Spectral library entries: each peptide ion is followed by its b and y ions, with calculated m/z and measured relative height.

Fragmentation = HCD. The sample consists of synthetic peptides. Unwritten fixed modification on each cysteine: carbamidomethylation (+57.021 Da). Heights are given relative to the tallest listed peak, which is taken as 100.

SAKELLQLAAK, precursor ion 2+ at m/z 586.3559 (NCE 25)
147.113;13 = y1
159.076;6 = b2
218.150;20 = y2
287.171;12 = b3
289.187;12 = y3
385.724;2 = b7^2
402.271;10 = y4
416.214;24 = b4
442.266;4 = b8^2
477.785;5 = b9^2
507.321;100 = y9^2
513.303;2 = b10^2
529.298;18 = b5
530.330;15 = y5
542.840;12 = y10^2
642.382;9 = b6
643.414;27 = y6
756.498;31 = y7
770.441;5 = b7
883.525;5 = b8
885.540;48 = y8
954.562;8 = b9
1013.635;7 = y9
1025.599;6 = b10

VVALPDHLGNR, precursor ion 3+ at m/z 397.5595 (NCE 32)
175.119;10 = y1
199.144;22 = b2
270.181;4 = b3
289.162;2 = y2
298.667;49 = y5^2
346.183;37 = y3
356.180;18 = y6^2
404.707;100 = y7^2
459.267;39 = y4
461.249;12 = y8^2
496.767;3 = y9^2
596.326;58 = y5
711.353;25 = y6
808.406;77 = y7
921.490;2 = y8

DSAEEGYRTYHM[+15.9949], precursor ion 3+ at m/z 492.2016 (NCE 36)
166.053;100 = y1
203.066;77 = b2
274.103;5 = b3
303.112;52 = y2
362.166;5 = y5^2
443.697;5 = y6^2
466.175;8 = y3
472.208;65 = y7^2
536.729;80 = y8^2
567.223;8 = y4
586.746;5 = b10^2
601.251;100 = y9^2
636.769;100 = y10^2
680.285;12 = y11^2
723.324;5 = y5
886.388;2 = y6
943.409;20 = y7
1072.452;10 = y8

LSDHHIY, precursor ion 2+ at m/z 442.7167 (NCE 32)
182.081;29 = y1
201.123;11 = b2
285.145;3 = y4^2
295.165;10 = y2
295.638;10 = b5^2
342.659;5 = y5^2
352.180;2 = b6^2
386.175;23 = y6^2
432.224;37 = y3
453.209;16 = b4
569.283;28 = y4
590.268;100 = b5
684.310;10 = y5
703.352;7 = b6
771.342;39 = y6

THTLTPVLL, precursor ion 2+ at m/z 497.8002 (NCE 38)
132.102;47 = y1
239.114;100 = b2
245.186;48 = y2
277.650;3 = b5^2
326.177;8 = b6^2
340.162;59 = b3
441.307;1 = y4
453.246;30 = b4
554.293;99 = b5
651.346;14 = b6
750.414;20 = b7

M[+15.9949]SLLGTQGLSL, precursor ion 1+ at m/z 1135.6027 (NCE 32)
219.134;9 = y2
235.075;54 = b2
332.218;2 = y3
348.159;100 = b3
389.239;2 = y4
461.243;21 = b4
517.298;11 = y5
518.264;11 = b5
618.346;9 = y6
619.312;6 = b6
675.367;4 = y7
747.371;5 = b7
788.451;6 = y8
804.392;11 = b8
901.535;1 = y9
917.476;2 = b9

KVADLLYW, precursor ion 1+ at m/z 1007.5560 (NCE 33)
205.097;12 = y1
228.171;8 = b2
299.208;29 = b3
368.160;34 = y2
414.235;68 = b4
481.245;2 = y3
527.319;76 = b5
640.403;100 = b6
803.466;55 = b7

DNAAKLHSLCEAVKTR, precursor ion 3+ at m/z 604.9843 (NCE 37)
175.119;100 = y1
230.077;70 = b2
276.167;14 = y2
301.114;30 = b3
352.208;5 = y6^2
375.698;11 = b7^2
404.262;26 = y3
419.214;16 = b8^2
432.224;16 = y7^2
503.330;25 = y4
532.282;9 = y9^2
574.367;38 = y5
600.811;38 = y10^2
657.353;7 = y11^2
703.410;33 = y6
721.401;17 = y12^2
756.919;13 = y13^2
792.438;17 = y14^2
863.440;54 = y7
976.524;21 = y8
1063.556;41 = y9
1200.615;14 = y10

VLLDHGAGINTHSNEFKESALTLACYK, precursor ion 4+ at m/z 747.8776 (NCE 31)
147.113;19 = y1
213.160;39 = b2
310.176;19 = y2
470.207;32 = y3
541.244;46 = y4
578.330;7 = b5
614.825;6 = b12^2
633.309;15 = y16^3
654.328;39 = y5
654.994;9 = b18^3
658.341;9 = b13^2
684.004;9 = b19^3
715.363;22 = b14^2
755.376;100 = y6
763.410;16 = b8
779.884;58 = b15^2
780.392;35 = y13^2
804.393;9 = y22^3
850.080;21 = y23^3
853.418;54 = b16^2
868.460;63 = y7
880.930;29 = y15^2
888.422;29 = y24^3
917.466;7 = b17^2
926.117;21 = y25^3
939.497;26 = y8
949.459;17 = y16^2
1026.529;40 = y9
1091.584;7 = b11
1155.571;25 = y10